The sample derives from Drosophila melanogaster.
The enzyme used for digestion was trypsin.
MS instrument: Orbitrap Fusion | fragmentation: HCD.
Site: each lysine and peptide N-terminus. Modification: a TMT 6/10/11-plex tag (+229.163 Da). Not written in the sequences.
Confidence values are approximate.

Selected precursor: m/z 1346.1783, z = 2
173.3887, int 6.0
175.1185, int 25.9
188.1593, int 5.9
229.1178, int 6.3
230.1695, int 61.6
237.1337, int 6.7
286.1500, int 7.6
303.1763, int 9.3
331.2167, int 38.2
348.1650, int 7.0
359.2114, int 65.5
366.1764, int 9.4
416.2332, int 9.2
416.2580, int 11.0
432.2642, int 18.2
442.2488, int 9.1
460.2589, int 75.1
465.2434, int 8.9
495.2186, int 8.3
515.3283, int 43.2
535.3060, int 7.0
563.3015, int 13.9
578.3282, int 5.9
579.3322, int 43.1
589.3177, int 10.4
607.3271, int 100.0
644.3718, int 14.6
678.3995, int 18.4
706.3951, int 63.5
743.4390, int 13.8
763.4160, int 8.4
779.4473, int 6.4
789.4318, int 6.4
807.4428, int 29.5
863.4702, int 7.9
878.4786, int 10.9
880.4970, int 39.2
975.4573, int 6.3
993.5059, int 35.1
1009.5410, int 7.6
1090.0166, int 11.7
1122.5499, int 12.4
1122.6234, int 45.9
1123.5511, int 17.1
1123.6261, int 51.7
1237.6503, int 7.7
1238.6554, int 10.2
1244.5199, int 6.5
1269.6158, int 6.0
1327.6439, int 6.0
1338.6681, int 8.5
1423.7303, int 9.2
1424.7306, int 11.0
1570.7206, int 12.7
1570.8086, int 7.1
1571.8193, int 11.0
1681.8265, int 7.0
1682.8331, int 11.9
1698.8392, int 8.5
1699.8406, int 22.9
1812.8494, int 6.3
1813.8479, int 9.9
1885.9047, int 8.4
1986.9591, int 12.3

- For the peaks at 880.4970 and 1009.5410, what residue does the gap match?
  The gap equals 129.0440 and corresponds to glutamate (E), which has a residue mass of 129.0426.

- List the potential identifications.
  ETFVTADEFGQDLEHVEVLQR, confident

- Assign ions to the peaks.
  175.1185 → y1
229.1178 → int(DL)
230.1695 → tag ion
237.1337 → int(HV)
286.1500 → y2-NH3
303.1763 → y2
331.2167 → a1
348.1650 → int(EHV-H2O)
359.2114 → b1
366.1764 → int(EHV)
416.2580 → y3
432.2642 → a2
442.2488 → b2-H2O
460.2589 → b2
465.2434 → int(HVEV)
495.2186 → int(DLEH)
515.3283 → y4
579.3322 → a3
589.3177 → b3-H2O
607.3271 → b3
644.3718 → y5
678.3995 → a4
706.3951 → b4
743.4390 → y6
779.4473 → a5
789.4318 → b5-H2O
807.4428 → b5
863.4702 → y7-NH3
878.4786 → b6
880.4970 → y7
993.5059 → b7
1009.5410 → y8
1122.5499 → b8
1122.6234 → y9
1123.5511 → b8 isotope
1123.6261 → y9 isotope
1237.6503 → y10
1238.6554 → y10 isotope
1269.6158 → b9
1681.8265 → y14-NH3
1682.8331 → y14-NH3 isotope
1698.8392 → y14

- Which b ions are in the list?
  b1, b2, b3, b4, b5, b6, b7, b8 and b9.

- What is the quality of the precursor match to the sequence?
  The calculated m/z is 1346.1768, so the error is +1.1 ppm.

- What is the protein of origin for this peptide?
  Spectrin alpha chain (alpha-Spec, P13395), residues 172 to 192.

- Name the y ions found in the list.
  y1, y2, y3, y4, y5, y6, y7, y8, y9, y10 and y14.